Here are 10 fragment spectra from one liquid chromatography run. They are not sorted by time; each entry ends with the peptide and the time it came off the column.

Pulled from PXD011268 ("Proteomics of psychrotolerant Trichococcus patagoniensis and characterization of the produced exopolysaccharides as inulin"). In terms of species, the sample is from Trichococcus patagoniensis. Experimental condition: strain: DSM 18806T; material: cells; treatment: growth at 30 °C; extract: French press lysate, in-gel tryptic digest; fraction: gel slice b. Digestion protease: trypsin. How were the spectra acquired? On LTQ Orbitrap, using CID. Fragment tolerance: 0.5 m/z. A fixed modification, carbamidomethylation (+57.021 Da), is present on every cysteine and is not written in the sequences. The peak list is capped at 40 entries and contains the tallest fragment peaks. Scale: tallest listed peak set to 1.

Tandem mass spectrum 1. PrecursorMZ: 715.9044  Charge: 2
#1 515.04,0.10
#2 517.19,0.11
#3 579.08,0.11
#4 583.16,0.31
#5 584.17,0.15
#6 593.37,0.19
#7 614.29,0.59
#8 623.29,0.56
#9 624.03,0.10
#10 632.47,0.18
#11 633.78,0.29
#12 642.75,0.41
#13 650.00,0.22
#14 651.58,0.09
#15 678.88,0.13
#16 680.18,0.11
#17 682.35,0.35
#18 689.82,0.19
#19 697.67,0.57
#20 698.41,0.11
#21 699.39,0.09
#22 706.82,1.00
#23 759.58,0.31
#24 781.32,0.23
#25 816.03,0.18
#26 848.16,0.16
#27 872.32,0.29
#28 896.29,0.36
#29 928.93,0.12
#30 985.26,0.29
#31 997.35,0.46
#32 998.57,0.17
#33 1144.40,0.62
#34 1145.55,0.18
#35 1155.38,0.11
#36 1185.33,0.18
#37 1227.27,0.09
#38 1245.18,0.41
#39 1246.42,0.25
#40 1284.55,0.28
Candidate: GKTFTDVVHSLVK
Chance of being right: 0.99
Runners-up: none in contention
What each peak is: 517.19 = b5-H2O, 583.16 = y5, 584.17 = y5 M+1, 623.29 = y11^2, 642.75 = b12^2, 650.00 = b6, 682.35 = y6, 706.82 = precursor-H2O^2, 781.32 = y7, 848.16 = b8, 896.29 = y8, 985.26 = b9, 997.35 = y9, 1144.40 = y10, 1145.55 = y10 M+1, 1185.33 = b11, 1284.55 = b12
Retention time: 35.6 min

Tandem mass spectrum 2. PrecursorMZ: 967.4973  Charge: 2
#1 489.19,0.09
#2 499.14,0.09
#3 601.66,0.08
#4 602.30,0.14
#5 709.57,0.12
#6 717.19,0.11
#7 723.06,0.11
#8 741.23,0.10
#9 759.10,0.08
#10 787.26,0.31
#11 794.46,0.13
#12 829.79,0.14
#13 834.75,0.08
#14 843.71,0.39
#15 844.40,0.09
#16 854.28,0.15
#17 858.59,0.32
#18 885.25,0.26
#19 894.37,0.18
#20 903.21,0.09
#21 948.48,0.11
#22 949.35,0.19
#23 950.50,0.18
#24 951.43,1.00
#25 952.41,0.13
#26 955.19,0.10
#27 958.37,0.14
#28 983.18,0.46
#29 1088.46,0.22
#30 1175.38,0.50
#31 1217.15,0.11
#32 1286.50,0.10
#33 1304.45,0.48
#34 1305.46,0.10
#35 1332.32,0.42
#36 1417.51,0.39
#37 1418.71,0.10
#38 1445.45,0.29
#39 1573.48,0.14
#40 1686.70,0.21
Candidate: MSGAGLIESHPHDIQITK
Chance of being right: 0.99
Runners-up: none in contention
What each peak is: 489.19 = y4, 499.14 = b6-H2O, 602.30 = y5, 709.57 = y12^2, 717.19 = y6, 741.23 = b8-H2O, 759.10 = b8, 787.26 = b15^2, 794.46 = y14^2, 829.79 = y15^2, 834.75 = b16-H2O^2, 843.71 = b16^2, 854.28 = y7, 858.59 = y16^2, 894.37 = b17^2, 951.43 = y8, 952.41 = y8 M+1, 955.19 = a10, 958.37 = precursor-H2O^2, 983.18 = b10, 1088.46 = y9, 1175.38 = y10, 1217.15 = b12, 1286.50 = y11-H2O, 1304.45 = y11, 1305.46 = y11 M+1, 1332.32 = b13, 1417.51 = y12, 1445.45 = b14, 1573.48 = b15, 1686.70 = b16
Retention time: 24.9 min

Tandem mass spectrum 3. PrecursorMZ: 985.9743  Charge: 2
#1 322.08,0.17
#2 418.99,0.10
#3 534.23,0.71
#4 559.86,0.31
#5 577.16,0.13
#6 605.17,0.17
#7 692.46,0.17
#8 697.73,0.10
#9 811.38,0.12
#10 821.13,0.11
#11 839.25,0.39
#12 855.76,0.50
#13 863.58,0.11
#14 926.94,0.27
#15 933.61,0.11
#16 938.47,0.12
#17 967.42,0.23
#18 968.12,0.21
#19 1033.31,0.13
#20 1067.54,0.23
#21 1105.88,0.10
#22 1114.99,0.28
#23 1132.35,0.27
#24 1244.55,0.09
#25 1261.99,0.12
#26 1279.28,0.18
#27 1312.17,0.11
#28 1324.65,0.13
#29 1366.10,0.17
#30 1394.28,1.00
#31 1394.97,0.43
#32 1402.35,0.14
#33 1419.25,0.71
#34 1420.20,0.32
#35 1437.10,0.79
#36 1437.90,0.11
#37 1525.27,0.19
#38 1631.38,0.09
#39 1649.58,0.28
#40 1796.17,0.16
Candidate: FIANMPTEEVFSAPDFR
Chance of being right: 0.99
Runners-up: none in contention
What each peak is: 322.08 = y2, 418.99 = y3-H2O, 534.23 = y4 or y9^2, 577.16 = b5, 605.17 = y5, 692.46 = y6, 697.73 = y12^2, 811.38 = y14-H2O^2, 821.13 = y7-H2O, 839.25 = y7, 855.76 = y15^2, 938.47 = y8, 1033.31 = b9, 1067.54 = y9, 1132.35 = b10, 1279.28 = b11, 1394.28 = y12, 1525.27 = y13, 1649.58 = b15
Retention time: 44.1 min

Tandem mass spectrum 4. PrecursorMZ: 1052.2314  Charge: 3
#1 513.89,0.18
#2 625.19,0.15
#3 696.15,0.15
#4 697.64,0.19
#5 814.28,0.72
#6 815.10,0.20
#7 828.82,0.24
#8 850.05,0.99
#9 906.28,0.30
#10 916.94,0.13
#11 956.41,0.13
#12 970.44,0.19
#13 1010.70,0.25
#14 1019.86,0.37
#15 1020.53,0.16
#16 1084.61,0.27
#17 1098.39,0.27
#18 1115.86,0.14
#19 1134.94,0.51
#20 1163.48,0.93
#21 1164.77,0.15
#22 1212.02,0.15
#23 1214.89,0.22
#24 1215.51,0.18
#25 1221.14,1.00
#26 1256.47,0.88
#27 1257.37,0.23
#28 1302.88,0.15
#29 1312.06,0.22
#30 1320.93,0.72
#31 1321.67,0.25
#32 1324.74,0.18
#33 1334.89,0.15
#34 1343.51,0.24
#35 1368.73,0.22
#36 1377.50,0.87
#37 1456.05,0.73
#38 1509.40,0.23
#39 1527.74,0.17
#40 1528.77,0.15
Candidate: DATIIEADGTEVQIAPIDVQYQSAPLLKR
Chance of being right: 0.99
Runners-up: none in contention
What each peak is: 625.19 = b6-H2O, 697.64 = y6, 814.28 = y14^2, 850.05 = y15^2, 906.28 = y16^2, 970.44 = y17^2 or b10-NH3, 1019.86 = y18^2, 1084.61 = y19^2, 1098.39 = b11-H2O, 1134.94 = y20^2, 1163.48 = y21^2, 1215.51 = b12, 1221.14 = y22^2, 1256.47 = y23^2 or b24-H2O^2, 1302.88 = y11, 1320.93 = y24^2, 1343.51 = b13, 1368.73 = y25-H2O^2, 1377.50 = y25^2, 1527.74 = b15, 1528.77 = b15 M+1
Retention time: 42.1 min

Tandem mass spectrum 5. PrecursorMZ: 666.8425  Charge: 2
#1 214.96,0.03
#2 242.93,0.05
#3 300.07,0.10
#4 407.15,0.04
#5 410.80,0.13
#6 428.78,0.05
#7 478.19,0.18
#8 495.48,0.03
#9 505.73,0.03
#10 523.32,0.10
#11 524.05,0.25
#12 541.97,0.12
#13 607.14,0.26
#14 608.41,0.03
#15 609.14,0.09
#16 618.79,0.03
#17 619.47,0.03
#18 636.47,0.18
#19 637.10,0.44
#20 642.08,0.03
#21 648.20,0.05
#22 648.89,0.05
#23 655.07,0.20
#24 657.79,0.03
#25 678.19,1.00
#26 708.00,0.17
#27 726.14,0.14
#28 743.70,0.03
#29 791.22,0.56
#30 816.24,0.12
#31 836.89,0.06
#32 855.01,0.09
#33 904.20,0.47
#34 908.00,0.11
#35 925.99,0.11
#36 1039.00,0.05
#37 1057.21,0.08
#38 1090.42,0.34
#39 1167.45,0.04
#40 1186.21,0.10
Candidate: EIGELIAEAMEK
Chance of being right: 0.99
Runners-up: none in contention
What each peak is: 214.96 = a2, 242.93 = b2, 300.07 = b3, 407.15 = y3, 410.80 = b4-H2O, 428.78 = b4, 478.19 = y4, 524.05 = b5-H2O, 541.97 = b5, 607.14 = y5, 637.10 = b6-H2O, 655.07 = b6, 657.79 = precursor-H2O^2, 678.19 = y6, 708.00 = b7-H2O, 726.14 = b7, 791.22 = y7, 855.01 = b8, 904.20 = y8, 925.99 = b9, 1057.21 = b10, 1090.42 = y10, 1186.21 = b11
Retention time: 44.9 min

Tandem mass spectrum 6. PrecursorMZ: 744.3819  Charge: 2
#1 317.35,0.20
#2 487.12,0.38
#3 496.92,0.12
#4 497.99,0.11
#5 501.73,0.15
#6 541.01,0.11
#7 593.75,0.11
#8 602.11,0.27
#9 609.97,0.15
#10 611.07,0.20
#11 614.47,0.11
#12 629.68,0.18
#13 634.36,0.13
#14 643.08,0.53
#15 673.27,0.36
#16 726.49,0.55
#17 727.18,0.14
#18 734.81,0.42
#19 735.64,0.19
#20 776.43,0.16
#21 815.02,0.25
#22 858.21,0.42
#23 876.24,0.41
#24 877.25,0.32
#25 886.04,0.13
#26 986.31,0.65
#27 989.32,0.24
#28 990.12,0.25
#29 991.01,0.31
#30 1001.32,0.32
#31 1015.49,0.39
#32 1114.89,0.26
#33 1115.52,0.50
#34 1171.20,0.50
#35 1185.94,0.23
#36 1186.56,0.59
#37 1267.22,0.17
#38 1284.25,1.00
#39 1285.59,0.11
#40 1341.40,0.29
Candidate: MAVAEQNAADGLLGK
Chance of being right: 0.99
Runners-up: none in contention
What each peak is: 487.12 = y5, 593.75 = y12^2, 602.11 = y6, 634.36 = y13-H2O^2, 643.08 = y13^2, 673.27 = y7, 727.18 = b7-NH3 or y8-NH3, 815.02 = b8, 858.21 = y9, 886.04 = b9, 986.31 = y10, 1001.32 = b10, 1115.52 = y11, 1171.20 = b12, 1186.56 = y12, 1284.25 = b13, 1285.59 = y13, 1341.40 = b14
Retention time: 28.6 min

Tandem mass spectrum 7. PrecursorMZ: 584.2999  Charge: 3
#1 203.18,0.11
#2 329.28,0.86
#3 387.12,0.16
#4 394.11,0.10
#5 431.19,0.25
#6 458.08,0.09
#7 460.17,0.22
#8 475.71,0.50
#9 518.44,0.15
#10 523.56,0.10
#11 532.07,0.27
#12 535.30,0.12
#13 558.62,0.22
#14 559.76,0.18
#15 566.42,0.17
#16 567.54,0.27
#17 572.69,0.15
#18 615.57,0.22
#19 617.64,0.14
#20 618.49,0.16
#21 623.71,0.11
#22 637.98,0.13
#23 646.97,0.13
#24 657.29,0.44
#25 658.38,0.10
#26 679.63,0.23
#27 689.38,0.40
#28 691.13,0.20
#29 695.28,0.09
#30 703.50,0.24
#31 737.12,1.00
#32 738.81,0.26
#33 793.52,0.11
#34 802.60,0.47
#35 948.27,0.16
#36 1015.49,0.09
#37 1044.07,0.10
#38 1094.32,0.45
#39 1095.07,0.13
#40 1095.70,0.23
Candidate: FMDKLTGVSDPEQKR
Chance of being right: 0.99
Runners-up: none in contention
What each peak is: 329.28 = y5^2, 394.11 = b3, 431.19 = y3, 535.30 = y14^3, 558.62 = y10^2, 615.57 = y11^2, 657.29 = y5, 658.38 = y5 M+1, 679.63 = y12^2, 737.12 = y13^2, 793.52 = b7 or y14-H2O^2, 802.60 = y14^2, 1015.49 = y9, 1094.32 = b10
Retention time: 23.1 min

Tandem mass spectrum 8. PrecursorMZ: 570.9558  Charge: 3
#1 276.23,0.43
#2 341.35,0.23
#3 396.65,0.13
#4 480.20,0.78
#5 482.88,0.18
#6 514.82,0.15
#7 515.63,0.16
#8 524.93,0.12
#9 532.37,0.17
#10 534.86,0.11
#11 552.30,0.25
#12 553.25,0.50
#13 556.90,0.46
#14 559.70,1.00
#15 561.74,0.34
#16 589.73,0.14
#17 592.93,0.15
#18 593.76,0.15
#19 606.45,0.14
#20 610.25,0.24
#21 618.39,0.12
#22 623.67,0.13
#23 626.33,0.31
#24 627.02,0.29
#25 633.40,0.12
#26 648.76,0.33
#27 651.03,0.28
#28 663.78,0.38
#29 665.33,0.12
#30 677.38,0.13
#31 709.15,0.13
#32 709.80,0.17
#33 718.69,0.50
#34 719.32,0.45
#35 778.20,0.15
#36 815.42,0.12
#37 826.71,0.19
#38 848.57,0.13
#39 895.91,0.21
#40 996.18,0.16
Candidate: RDAHIAQAEADKETR
Chance of being right: 0.99
Runners-up: none in contention
What each peak is: 276.23 = y2, 396.65 = b7^2, 480.20 = b4, 532.37 = b10^2, 559.70 = y10^2, 589.73 = b11^2, 718.69 = b13^2, 719.32 = y6, 778.20 = y14^2, 848.57 = y7
Retention time: 8.7 min

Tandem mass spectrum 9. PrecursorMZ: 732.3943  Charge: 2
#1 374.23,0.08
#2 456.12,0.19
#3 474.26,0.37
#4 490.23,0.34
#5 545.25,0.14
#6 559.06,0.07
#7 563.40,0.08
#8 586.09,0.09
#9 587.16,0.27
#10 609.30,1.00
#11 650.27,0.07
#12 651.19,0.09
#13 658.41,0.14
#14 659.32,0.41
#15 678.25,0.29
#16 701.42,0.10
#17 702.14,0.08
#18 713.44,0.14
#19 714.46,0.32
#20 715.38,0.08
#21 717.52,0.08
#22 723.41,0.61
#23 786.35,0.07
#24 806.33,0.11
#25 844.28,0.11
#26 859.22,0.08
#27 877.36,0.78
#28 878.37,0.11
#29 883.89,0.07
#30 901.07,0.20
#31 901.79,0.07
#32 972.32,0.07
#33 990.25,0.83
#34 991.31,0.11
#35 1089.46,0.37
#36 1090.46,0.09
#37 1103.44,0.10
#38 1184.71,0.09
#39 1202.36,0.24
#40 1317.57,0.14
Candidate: MDKVIAKDTTVDK
Chance of being right: 0.99
Runners-up: none in contention
What each peak is: 456.12 = b4-H2O, 474.26 = b4, 545.25 = y10^2 or y5-H2O, 587.16 = b5, 609.30 = y11^2, 650.27 = b12-H2O^2, 659.32 = b12^2, 678.25 = y6, 723.41 = precursor-H2O^2, 786.35 = b7, 806.33 = y7, 859.22 = y8-H2O, 877.36 = y8, 878.37 = y8 M+1, 972.32 = y9-H2O, 990.25 = y9, 991.31 = y9 M+1, 1089.46 = y10, 1090.46 = y10 M+1, 1103.44 = b10, 1317.57 = b12
Retention time: 12.3 min

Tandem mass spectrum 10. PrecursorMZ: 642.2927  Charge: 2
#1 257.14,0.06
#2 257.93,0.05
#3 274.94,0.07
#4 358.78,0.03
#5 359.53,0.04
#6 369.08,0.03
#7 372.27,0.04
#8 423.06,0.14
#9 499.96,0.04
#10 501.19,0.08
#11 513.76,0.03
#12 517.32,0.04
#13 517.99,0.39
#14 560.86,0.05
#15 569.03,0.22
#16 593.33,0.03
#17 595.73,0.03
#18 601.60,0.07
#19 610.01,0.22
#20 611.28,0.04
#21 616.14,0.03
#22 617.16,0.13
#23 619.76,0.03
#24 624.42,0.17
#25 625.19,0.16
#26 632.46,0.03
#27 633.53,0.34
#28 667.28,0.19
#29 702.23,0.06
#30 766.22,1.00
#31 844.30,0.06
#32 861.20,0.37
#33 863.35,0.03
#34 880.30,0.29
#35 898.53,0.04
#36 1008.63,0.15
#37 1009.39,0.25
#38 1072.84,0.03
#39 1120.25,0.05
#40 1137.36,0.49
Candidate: KM[Oxidation]M[Oxidation]PFVNEQQ
Chance of being right: 0.99
Runners-up: none in contention
What each peak is: 257.14 = y2-H2O, 274.94 = y2, 423.06 = b3, 499.96 = y4-H2O, 501.19 = y4-NH3, 517.99 = y4, 569.03 = b9^2 or y9-H2O^2, 617.16 = y5, 633.53 = precursor-H2O^2, 667.28 = b5, 766.22 = b6, 844.30 = y7-NH3, 861.20 = y7, 863.35 = b7-NH3, 880.30 = b7, 1009.39 = b8, 1120.25 = b9-NH3, 1137.36 = b9
Retention time: 15.1 min